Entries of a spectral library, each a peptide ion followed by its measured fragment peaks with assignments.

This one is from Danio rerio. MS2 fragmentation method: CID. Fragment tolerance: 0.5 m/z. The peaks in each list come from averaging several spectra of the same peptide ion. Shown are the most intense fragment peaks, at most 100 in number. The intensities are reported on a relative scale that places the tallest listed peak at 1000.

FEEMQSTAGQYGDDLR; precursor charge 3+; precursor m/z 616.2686
[
277.20[110] = b2
288.20[234] = y2
288.80[126]
369.80[160]
370.20[93]
403.40[107] = y3
406.20[113] = b3
409.40[96]
418.20[140]
419.20[84]
445.20[160]
453.80[260]
454.20[209]
454.80[136]
462.40[216] = y8^2
462.80[162]
463.80[94]
489.20[97]
497.80[326] = y9^2
498.40[161]
498.80[126]
518.40[197] = y4
519.40[97]
537.40[156]
537.80[130]
538.40[216]
548.40[226] = y10^2
548.80[128]
549.40[117]
555.40[162] = b10^2
555.80[117]
557.40[114]
564.80[127]
573.80[117]
575.40[1000] = y5
576.40[365] = y5 isotope
577.40[138]
582.80[125]
583.40[131]
583.80[108]
587.80[161]
589.20[250]
591.80[780] = y11^2
592.40[479]
592.80[198]
593.40[171]
596.40[117]
597.60[160]
598.80[115]
599.40[134]
601.00[134]
603.00[123]
604.60[563]
605.00[359]
605.40[207]
605.80[163]
606.40[128]
607.00[148]
607.40[135]
608.00[147]
608.40[216]
609.00[180]
609.40[141]
610.60[612] = precursor-H2O^3
611.60[130]
618.80[230]
619.40[181]
623.40[132]
628.00[150]
636.80[703] = b11^2
637.40[407]
637.80[199]
638.80[101]
647.40[124]
655.80[120]
656.40[147]
656.80[93]
665.40[682] = b5 or b12^2
666.40[210]
667.20[103]
667.80[107]
707.20[111]
722.40[96]
738.40[608] = y6
739.40[240] = y6 isotope
740.00[143]
740.40[101]
752.40[149] = b6
780.40[115] = b14^2
787.00[110]
828.40[110]
836.80[128]
837.40[111]
853.40[145] = b7
867.40[91]
923.40[172] = y8
924.40[209] = b8
925.40[114] = b8 isotope
1109.60[134] = b10
1110.60[86] = b10 isotope
]
Confidence: 0.99

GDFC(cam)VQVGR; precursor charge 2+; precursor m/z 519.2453
[
175.00[75] = y1
232.00[575] = y2
233.00[91]
308.20[80]
319.00[91]
320.00[112]
331.20[628] = y3
332.20[110]
333.20[97]
337.00[88]
359.80[72] = y6^2
389.20[69]
406.80[61]
433.20[798] = y7^2
433.80[358]
435.20[138]
441.20[90]
442.40[105]
444.00[92]
452.20[77] = a4
455.00[93]
459.20[1000] = y4
460.40[262] = y4 isotope
461.40[85]
461.80[89]
462.20[79]
470.20[126]
471.20[100]
473.00[99]
473.80[105]
479.80[218]
480.20[312] = b4
480.80[111]
481.80[121]
482.20[154]
483.60[88]
484.60[70]
488.20[114]
489.60[65]
491.00[214]
492.20[123]
496.60[75]
498.40[102]
499.20[89]
499.80[101]
500.20[104]
501.00[177]
501.80[278]
502.20[201]
502.80[100]
503.60[70]
504.20[94]
505.40[99]
506.00[147]
507.00[138]
507.60[142]
508.20[117]
508.80[129]
509.40[118]
510.20[375] = precursor-H2O^2
510.80[330]
511.20[249]
512.00[151]
512.60[173]
513.00[163]
514.20[96]
514.80[124]
527.80[74]
534.20[60]
537.80[105]
551.00[92]
557.60[321]
558.40[629] = y5
559.40[176] = y5 isotope
560.00[115]
561.20[117] = b5-H2O
562.20[118]
579.20[584] = b5
580.00[203]
581.20[130]
599.20[89]
689.20[80]
690.00[119]
707.40[352] = b6
708.40[115] = b6 isotope
709.40[65]
718.40[318] = y6
719.40[187] = y6 isotope
720.40[76]
788.40[188] = b7-H2O
789.40[148]
790.20[91]
806.40[516] = b7
807.40[234] = b7 isotope
808.40[101]
809.00[79]
809.60[58]
863.40[106] = b8
864.20[71]
865.20[88]
]
Confidence: 0.99

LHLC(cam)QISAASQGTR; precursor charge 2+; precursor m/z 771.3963
[
251.20[345] = b2
252.20[283]
364.20[167] = b3
365.20[161]
461.20[80] = y4
524.20[122] = b4
530.20[416]
544.20[57]
548.40[1000] = y5
549.20[207]
619.40[500] = y6
620.20[226]
621.40[92]
657.60[67]
682.40[200]
686.60[230]
689.60[62]
690.40[574] = y7
691.00[245]
691.60[66]
698.60[141]
706.80[185]
716.40[128]
719.80[96]
726.40[171]
730.40[136]
746.00[119]
747.60[124]
750.00[171]
754.00[462]
754.40[545]
755.00[370]
755.40[100]
761.80[169]
763.00[333]
763.40[446]
764.20[503]
765.40[777] = b6
766.40[170] = b6 isotope
767.60[119]
777.40[417] = y8
780.40[61]
835.40[117] = b7-NH3
853.40[70]
889.80[147]
890.40[254] = y9
890.80[187]
906.40[74] = b8-NH3
923.60[152] = b8
994.60[669] = b9
995.60[103] = b9 isotope
996.60[128]
1000.80[86]
1001.60[185]
1002.60[88]
1018.60[255] = y10
1019.60[157] = y10 isotope
1083.60[85]
1178.60[330] = y11
1179.60[236] = y11 isotope
1180.60[108]
1181.80[177]
1191.60[78] = b11-H2O
1291.80[943] = y12
1292.80[186] = y12 isotope
1293.80[72]
1294.80[142]
]
Confidence: 0.99

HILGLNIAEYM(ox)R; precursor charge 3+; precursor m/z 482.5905
[
174.80[114]
201.00[114]
307.60[102]
322.20[124] = y2
324.60[102]
325.20[98]
343.20[353] = y5^2
343.60[109]
344.20[102]
358.80[100]
367.20[171]
367.80[109]
368.40[134]
380.40[338]
381.20[753] = b7^2
381.80[338]
382.20[159]
399.20[80]
399.80[121] = y6^2
400.20[98]
400.60[84]
403.20[91]
404.00[66]
408.20[151]
411.20[62]
414.80[68]
416.80[1000] = b8^2
417.20[448]
417.80[200]
418.20[153]
421.20[418] = b4
422.20[102] = b4 isotope
437.00[78]
439.60[118]
440.40[106]
442.80[83]
444.40[68]
445.40[178]
449.20[89]
450.20[78]
454.20[86]
456.80[100] = y7^2
457.80[87]
459.20[61]
460.40[80]
461.20[110]
462.20[133]
464.00[96]
466.00[153]
466.60[102]
467.40[182]
467.80[128]
468.80[129]
469.60[85]
470.00[94]
470.60[74]
471.80[151]
472.20[155]
472.80[217]
473.20[174]
474.00[116]
474.40[144]
475.40[454]
476.00[306]
476.60[286]
477.60[166]
479.20[85]
511.20[101]
533.20[85]
534.40[120] = b5
535.40[83]
548.20[96]
554.20[89]
562.80[119] = b10^2
563.20[99]
571.20[88]
577.20[101]
581.20[106]
587.80[125]
614.20[815] = y4
615.20[222] = y4 isotope
615.80[180]
616.20[115]
617.00[87]
623.40[104]
636.40[169] = b11^2
636.80[112]
637.40[98]
647.80[226]
648.40[872] = b6
649.40[357] = b6 isotope
650.40[88]
669.20[110]
685.40[778] = y5
686.40[264] = y5 isotope
687.40[155]
761.60[337] = b7
762.60[130] = b7 isotope
832.60[101] = b8
833.40[108]
]
Confidence: 0.99